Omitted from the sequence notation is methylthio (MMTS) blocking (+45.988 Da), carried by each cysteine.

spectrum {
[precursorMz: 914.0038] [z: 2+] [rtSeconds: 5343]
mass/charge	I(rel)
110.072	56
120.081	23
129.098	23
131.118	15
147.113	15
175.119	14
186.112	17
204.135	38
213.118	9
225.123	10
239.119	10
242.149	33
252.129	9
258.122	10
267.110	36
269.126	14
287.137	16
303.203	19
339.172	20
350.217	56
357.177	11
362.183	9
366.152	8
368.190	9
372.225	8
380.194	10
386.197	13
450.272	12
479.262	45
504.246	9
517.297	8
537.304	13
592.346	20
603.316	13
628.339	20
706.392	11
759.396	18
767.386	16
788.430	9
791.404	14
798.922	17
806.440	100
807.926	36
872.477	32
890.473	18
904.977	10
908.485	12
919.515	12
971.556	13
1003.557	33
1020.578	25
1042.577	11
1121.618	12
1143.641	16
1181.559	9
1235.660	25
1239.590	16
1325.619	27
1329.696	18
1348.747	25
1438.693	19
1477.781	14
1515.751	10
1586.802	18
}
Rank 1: IVHELNTTIPTASFVGK
Confidence: very high, 99%
Chemical formula: C83H135N21O25 | Monoisotopic mass: 1825.9938 Da | Explained intensity: 58% | Bond coverage: 13 of 16 | Taxon: Gallus gallus | Precursor neutral mass: 1825.993 Da
Fragment assignments:
806.440 → y8
110.072 → imm H
350.217 → b3
479.262 → b4
204.135 → y2
807.926 → y15²⁺
267.110 → internal HE
1003.557 → b9-H2O
1348.747 → y13
1235.660 → y12
1020.578 → y10
120.081 → imm F
592.346 → b5
303.203 → y3
890.473 → b8-H2O
798.922 → y15-H2O²⁺
147.113 → y1
1477.781 → y14
537.304 → y5
603.316 → internal PTASFV
450.272 → y4
908.485 → b8
1121.618 → y11
357.177 → internal ELN
706.392 → b6
380.194 → internal HEL
362.183 → internal HEL-H2O
504.246 → internal PTASF
788.430 → y8-H2O
Probable second peptide in the scan: IQAGEGETAVLNQLQEK (2+, m/z 914.48): b2 242.149, y4 517.297, y6 759.396, y8 971.556, y10 1143.641, y12 1329.696, y15 1586.802

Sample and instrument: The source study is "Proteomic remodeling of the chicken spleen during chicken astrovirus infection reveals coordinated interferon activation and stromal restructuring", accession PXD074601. The sample under study is from Gallus gallus. Sample details: strain: specific-pathogen-free White Leghorn; material: spleen; time: 4 days post-infection. Proteins were cut into peptides with trypsin. The mass spectrometer was Q Exactive.